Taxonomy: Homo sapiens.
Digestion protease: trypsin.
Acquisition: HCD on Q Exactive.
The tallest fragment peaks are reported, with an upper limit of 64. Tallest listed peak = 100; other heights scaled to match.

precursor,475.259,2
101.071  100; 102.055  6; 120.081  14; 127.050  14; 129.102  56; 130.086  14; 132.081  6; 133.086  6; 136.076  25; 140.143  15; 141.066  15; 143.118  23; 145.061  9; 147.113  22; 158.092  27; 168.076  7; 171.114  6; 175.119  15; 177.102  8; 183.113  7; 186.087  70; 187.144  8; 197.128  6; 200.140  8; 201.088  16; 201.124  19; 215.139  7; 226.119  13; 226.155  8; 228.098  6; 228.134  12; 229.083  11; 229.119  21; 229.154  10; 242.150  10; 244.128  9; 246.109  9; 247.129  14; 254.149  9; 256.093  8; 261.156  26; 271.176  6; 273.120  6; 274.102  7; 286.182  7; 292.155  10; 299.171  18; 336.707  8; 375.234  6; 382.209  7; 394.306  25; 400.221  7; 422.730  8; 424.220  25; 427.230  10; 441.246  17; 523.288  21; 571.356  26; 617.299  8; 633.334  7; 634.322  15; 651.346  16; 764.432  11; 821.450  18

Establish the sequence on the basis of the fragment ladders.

The precursor sits at m/z 475.259 with charge 2+, so the neutral mass is 948.503 Da.

The y ladder begins at 19.018 (water plus a proton) and is read from the C-terminus:
y1 147.113: +128.095 = K
y2 261.156: +114.043 = N
y3 424.220: +163.064 = Y
y4 523.288: +99.068 = V
y5 651.346: +128.058 = Q
y6 764.432: +113.086 = L/I
y7 821.450: +57.018 = G
Going from the last y ion to the whole peptide (MH+): 128.06 = A with the terminal +57.02

b series | from N-terminus | start H+ (1.007):
b2 186.087: +185.080 = a gap, perhaps A + N, or G + Q
b3 299.171: +113.084 = L/I
b4 427.230: +128.059 = Q

For the matched peptide, (cam)-AGLQVYNK, the calculated mass is 948.503 Da. The masses do not tell L from I, so that choice is not read from the ladders.

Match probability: 0.90
Fragment ions: 101.07 (a(1)) | 129.10 (y(1)-18) | 130.09 (y(1)-17) | 136.08 (imm Y) | 143.12 (GL-28 internal) | 147.11 (y(1)) | 158.09 (a(2)) | 168.08 (b(2)-18) | 171.11 (GL internal) | 186.09 (b(2)) | 200.14 (QV-28 internal) | 228.13 (QV internal) | 242.15 (LQ internal) | 244.13 (y(2)-17) | 261.16 (y(2)) | 271.18 (a(3)) | 299.17 (b(3)) | 424.22 (y(3)) | 427.23 (b(4)) | 523.29 (y(4)) | 634.32 (y(5)-17) | 651.35 (y(5)) | 764.43 (y(6)) | 821.45 (y(7))